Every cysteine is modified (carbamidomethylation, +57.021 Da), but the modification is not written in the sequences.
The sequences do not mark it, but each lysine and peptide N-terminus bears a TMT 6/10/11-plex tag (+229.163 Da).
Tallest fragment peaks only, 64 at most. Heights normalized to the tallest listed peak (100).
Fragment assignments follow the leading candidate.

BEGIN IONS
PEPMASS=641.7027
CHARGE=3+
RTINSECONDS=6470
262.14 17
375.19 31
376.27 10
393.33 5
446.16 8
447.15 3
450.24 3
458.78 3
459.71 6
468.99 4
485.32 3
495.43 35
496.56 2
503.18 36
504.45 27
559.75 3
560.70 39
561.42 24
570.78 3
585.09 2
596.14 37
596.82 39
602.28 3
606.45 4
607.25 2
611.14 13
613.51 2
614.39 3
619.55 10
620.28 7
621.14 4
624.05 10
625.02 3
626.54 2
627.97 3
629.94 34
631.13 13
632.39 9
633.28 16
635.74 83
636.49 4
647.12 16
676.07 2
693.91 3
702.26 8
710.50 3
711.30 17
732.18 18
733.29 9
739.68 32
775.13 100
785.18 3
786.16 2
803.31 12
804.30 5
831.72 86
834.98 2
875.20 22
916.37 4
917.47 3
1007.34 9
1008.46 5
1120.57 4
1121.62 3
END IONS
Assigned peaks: {"262.14": "y2", "375.19": "y3", "376.27": "y3 M+1", "446.16": "y4", "447.15": "y4 M+1", "458.78": "y9++", "503.18": "y5", "504.45": "b7++", "560.70": "b8++", "596.82": "b9++", "635.74": "parent-H2O+++", "647.12": "b10++", "702.26": "b11-H2O++ or b11-NH3++", "711.30": "b11++", "732.18": "y7", "733.29": "y7 M+1", "739.68": "b12++", "775.13": "b13++", "803.31": "y8", "804.30": "y8 M+1", "831.72": "b14++", "875.20": "b15++", "916.37": "y9", "917.47": "y9 M+1", "1007.34": "b7", "1008.46": "b7 M+1", "1120.57": "b8", "1121.62": "b8 M+1"}
Likeliest peptide: FLTMLTAIATQGAISR
Confidence: high, 99%
Modified residues: only the fixed ones
Elemental formula: C83[13C]4H148N21[15N]O24S
Explained intensity: 69%
Cleavages seen: 9 of 15
Protein: Neuropilin-2 (Nrp2, O35375)
Protein's organism: Mus musculus
Precursor neutral mass: 1922.086 Da
Order not fixed by the main ion series: F1-A7

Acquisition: organism=Mus musculus. Peptides were generated by digestion with trypsin. Fragmented by CID. The fragment scans are low resolution (about ±0.5 m/z).